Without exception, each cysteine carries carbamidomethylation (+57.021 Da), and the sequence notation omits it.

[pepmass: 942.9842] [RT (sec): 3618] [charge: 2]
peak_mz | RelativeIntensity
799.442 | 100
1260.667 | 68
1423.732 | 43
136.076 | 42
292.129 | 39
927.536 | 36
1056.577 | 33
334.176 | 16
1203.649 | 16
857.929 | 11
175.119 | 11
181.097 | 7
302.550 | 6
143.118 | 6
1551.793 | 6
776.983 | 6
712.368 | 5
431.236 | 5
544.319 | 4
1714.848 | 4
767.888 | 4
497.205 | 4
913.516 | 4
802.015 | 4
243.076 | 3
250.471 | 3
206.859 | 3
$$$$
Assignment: GIYQYGFEKPSAIQQR 0.99
Mods: none
Elemental formula: C86H129N23O25
Share of listed intensity explained: 93%
Backbone bonds with an ion: 11 of 15
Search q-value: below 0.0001
From protein: RNA helicase (KK1_016876, A0A151T5P5)
Protein positions: 47-62
Taxon: Cajanus cajan
Measured neutral mass: 1883.954 Da
Peaks accounted for: 799.442 -> y7+, 1260.667 -> y11+, 1423.732 -> y12+, 136.076 -> Imm-Y, 292.129 -> internal YQ, 927.536 -> y8+, 1056.577 -> y9+, 334.176 -> b3+, 1203.649 -> y10+, 857.929 -> y14++, 175.119 -> y1+, 143.118 -> a2+, 1551.793 -> y13+, 712.368 -> y12++, 431.236 -> y3+, 544.319 -> y4+, 1714.848 -> y14+, 767.888 -> y13-NH3++, 497.205 -> internal YGFE

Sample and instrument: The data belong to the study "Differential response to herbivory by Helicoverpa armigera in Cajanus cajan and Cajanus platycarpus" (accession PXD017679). The sample was prepared from Cajanus cajan. Sample conditions: material: leaf. The proteins underwent trypsin digestion. Recorded on Q Exactive HF.